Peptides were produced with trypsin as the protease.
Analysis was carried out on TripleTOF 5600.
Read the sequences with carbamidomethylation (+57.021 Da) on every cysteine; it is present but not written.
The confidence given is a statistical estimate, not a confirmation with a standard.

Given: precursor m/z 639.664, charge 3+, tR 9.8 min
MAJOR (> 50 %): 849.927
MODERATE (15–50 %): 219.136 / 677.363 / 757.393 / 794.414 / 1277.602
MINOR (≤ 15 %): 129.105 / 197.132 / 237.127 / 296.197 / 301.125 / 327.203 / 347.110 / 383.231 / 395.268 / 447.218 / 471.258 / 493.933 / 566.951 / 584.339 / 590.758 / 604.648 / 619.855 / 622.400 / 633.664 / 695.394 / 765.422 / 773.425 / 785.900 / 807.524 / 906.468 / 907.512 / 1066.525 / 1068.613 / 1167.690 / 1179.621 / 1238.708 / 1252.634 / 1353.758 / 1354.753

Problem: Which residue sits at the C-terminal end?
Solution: The residue is serine (S).

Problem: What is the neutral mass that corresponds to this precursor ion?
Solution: 1915.970 Da, the result of (m/z minus 1.00728) times 3.

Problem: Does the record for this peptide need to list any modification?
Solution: None.

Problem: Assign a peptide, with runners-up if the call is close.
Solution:
- SSSGKPTKPVVVADCGQLS (secure)

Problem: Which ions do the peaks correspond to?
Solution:
y_2 219.136
internal-PVV 296.197
internal-KPT 327.203
internal-PVVV 395.268
b_5 447.218
b_12++ 584.339
b_13++ 619.855
prec-H2O+++ 633.664
b_14++ 677.363
b_15++ 757.393
b_8 773.425
b_16++ 785.900
b_17++ 849.927
b_18++ 906.468
b_11 1068.613
b_12 1167.690
b_13 1238.708
b_14 1353.758
b_14 isotope 1354.753

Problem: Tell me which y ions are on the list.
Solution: y2.

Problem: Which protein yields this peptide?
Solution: Peptidyl-prolyl cis-trans isomerase CYP18-3 (CYP18-3, P34790), residues 154 to 172.

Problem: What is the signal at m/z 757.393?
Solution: At m/z 757.393: b_15++, corresponding to the first 15 residues (SSSGKPTKPVVVADC), charge 2+.

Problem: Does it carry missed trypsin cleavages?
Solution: The peptide contains none.